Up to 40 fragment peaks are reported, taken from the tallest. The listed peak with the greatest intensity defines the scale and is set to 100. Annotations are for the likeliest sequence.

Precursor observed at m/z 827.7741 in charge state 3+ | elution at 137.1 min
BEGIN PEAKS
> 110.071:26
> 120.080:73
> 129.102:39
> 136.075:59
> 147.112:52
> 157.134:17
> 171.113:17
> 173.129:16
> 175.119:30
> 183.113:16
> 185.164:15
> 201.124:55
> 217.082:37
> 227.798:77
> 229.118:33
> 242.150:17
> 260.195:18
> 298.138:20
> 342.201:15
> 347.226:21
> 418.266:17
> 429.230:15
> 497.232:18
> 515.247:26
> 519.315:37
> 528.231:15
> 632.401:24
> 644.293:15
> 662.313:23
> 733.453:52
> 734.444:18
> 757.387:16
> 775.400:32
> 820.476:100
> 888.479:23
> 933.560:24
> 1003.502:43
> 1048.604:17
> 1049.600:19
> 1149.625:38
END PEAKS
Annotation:
y1 +K	147.112
y2 +I	260.195
y3 +S	347.226
y4 +A	418.266
y5 +T	519.315
y6 +L	632.401
y7 +T	733.453
y8 +S	820.476
y9 +L	933.560
y10 +D	1048.604
y11 +T	1149.625
b2 +LG	171.113
b6	515.247
b7 +F	662.313
b8 +L	775.400
b9 +L	888.479
b10 +D	1003.502
y1-H2O	129.102
y4-NH3(2+)	201.124
b6-H2O	497.232
b7-H2O	644.293
b8-H2O	757.387
SE internal	217.082
LD internal	229.118
LLD internal	342.201
imm. F	120.080
y10 13C	1049.600
What it could be: {"LGSAADFLLDISETDLSTLTASIK": "90%"}
Modifications: none; Calculated mass: 2480.2898 Da; Error: +4.3 ppm; Matched intensity: 72%; Bonds covered: 17 of 23; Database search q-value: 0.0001; From protein: Filamin-B (Flnb, Q80X90); Neutral mass: 2480.300 Da

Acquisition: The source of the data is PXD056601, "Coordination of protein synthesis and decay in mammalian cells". The origin of the sample is Mus musculus. Protease: trypsin. MS/MS on Orbitrap Exploris 480, fragmentation by HCD.